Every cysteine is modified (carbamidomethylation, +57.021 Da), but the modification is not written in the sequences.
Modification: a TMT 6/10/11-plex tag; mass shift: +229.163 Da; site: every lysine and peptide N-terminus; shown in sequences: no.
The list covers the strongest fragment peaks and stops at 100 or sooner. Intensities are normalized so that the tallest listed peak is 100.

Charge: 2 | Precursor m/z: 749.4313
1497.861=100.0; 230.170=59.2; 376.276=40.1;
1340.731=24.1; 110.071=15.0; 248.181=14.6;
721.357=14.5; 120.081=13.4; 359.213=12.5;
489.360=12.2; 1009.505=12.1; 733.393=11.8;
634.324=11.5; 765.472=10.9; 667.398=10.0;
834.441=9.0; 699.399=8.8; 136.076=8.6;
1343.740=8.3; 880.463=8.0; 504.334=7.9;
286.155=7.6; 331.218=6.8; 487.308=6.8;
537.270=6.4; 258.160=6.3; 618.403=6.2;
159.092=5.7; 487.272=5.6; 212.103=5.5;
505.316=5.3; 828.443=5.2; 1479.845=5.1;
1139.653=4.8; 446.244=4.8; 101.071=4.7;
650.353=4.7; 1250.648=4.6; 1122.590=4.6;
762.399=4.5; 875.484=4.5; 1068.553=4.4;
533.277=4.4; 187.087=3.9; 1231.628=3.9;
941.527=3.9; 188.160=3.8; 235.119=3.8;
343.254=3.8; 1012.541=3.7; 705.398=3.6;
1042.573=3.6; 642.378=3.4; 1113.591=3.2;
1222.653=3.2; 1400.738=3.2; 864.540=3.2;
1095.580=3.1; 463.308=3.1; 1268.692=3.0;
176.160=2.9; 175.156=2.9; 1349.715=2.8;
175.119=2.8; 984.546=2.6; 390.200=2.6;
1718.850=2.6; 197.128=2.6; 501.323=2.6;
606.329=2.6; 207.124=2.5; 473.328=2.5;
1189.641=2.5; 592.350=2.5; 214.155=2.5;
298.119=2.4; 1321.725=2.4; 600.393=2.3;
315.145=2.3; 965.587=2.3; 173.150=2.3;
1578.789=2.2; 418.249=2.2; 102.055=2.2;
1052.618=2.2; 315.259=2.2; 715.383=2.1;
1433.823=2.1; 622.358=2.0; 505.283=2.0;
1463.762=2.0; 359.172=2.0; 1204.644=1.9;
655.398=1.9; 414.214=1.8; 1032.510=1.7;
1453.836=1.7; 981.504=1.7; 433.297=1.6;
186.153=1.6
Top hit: ESSTVFELK - confident, 99%
Modifications: only the fixed ones
Molecular formula: C62[13C]8H114N12[15N]2O21
Protein match: Elongin-B (ELOB, Q15370)
Location: 20-28
Precursor neutral mass: 1496.848 Da
Peak annotations: precursor (1497.861), cleaved tag (230.170), y1 (376.276), immonium F (120.081), b1 (359.213), y2 (489.360), b7 (1009.505), b5 (733.393), b4 (634.324), y4 (765.472), b6 (880.463), a1 (331.218), y3 (618.403), y8 (1139.653), b2 (446.244), b8 (1122.590), b3 (533.277), a5 (705.398), y5 (864.540), FEL internal (390.200), a4 (606.329), y3-H2O (600.393), y6 (965.587), a2 (418.249), immonium E (102.055), y7 (1052.618), b5-H2O (715.383), a3 (505.283), a7 (981.504)

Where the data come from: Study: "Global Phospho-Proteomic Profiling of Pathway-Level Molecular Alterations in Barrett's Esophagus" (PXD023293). Sample from Homo sapiens. Sample details: material: esophageal biopsy; multiplexed: Barrett's esophagus, paired adjacent normal and non-Barrett's control biopsies. Digestion protease: trypsin. The mass spectrometer used for acquisition was Q Exactive HF-X. These are deconvoluted peaks, so an ion of higher charge, the precursor included, can appear at its 1+ m/z.